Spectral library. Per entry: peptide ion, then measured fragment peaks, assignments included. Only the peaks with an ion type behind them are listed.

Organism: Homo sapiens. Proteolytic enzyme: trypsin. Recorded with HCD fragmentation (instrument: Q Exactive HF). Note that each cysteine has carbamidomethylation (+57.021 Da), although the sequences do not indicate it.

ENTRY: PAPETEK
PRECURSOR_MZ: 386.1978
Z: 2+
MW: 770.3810
M/Z | height | assignment
129.1024 | 341 | y1-H2O
130.0864 | 303 | y1-NH3
141.1021 | 999 | a2
147.1123 | 378 | y1
169.0974 | 449 | b2
227.1026 | 233 | internal-PE
231.0991 | 90 | internal-ET
276.1558 | 123 | y2
302.1521 | 341 | y5(2+)
310.1390 | 96 | internal-PET-H2O
328.1501 | 127 | internal-PET
377.2010 | 327 | y3
457.1945 | 140 | internal-PETE
506.2404 | 125 | y4
585.2869 | 117 | y5-H2O
603.2985 | 876 | y5
674.3369 | 246 | y6
//
Confidence: 99%

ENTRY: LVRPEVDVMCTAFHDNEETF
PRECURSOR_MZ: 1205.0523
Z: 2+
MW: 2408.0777
M/Z | height | assignment
120.0809 | 316 | imm F
185.1651 | 358 | a2
213.1604 | 141 | b2
227.1026 | 123 | internal-PE
253.0930 | 224 | internal-HD
367.1371 | 142 | internal-HDN
369.2624 | 502 | b3
400.1602 | 112 | internal-FHD
496.1805 | 118 | internal-HDNE
595.3538 | 154 | b5
809.4523 | 999 | b7
828.4102 | 133 | b14(2+)
873.3381 | 173 | y7-H2O
885.9197 | 521 | b15(2+)
891.3453 | 517 | y7
908.5286 | 377 | b8
942.9432 | 353 | b16(2+)
998.9496 | 126 | b17-NH3(2+)
1007.4647 | 364 | b17(2+)
1038.4149 | 201 | y8
1063.4653 | 113 | b18-NH3(2+)
1071.9811 | 370 | b18(2+)
1113.4989 | 180 | b19-H2O(2+)
1122.5043 | 119 | b19(2+)
1196.0491 | 175 | parent-H2O(2+)
1199.5939 | 471 | b10
1300.6255 | 196 | b11
1343.6907 | 294 | a12
1370.5416 | 120 | y11
1371.6871 | 541 | b12
1490.7494 | 536 | a13
1518.7441 | 994 | b13
1655.7969 | 166 | b14
2040.8411 | 125 | y17
//
Confidence: 90%